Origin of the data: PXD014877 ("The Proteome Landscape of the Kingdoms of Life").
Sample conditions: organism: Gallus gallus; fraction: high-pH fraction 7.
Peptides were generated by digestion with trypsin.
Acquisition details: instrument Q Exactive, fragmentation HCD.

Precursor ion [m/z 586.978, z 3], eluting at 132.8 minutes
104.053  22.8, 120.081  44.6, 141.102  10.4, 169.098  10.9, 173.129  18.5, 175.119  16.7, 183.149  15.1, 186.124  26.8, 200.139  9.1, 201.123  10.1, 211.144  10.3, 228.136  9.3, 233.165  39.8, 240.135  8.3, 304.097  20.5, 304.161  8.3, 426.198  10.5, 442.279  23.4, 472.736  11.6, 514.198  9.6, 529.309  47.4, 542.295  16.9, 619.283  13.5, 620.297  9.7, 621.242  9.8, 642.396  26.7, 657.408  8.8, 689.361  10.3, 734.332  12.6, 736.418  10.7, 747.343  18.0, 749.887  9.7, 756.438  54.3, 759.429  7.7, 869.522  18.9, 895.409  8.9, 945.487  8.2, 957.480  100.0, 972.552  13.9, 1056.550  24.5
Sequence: IFDAAK(+57.02)VPIQWEER
Confidence: 0.65
Alternatives: another sequence or form (confidence 0.35)
Annotation: 175.119 = y1 | 304.161 = y2 | 619.283 = y4 | 747.343 = y5 | 957.480 = y7 | 1056.550 = y8 | 749.887 = y12++ | 233.165 = a2 | 120.081 = Imm-F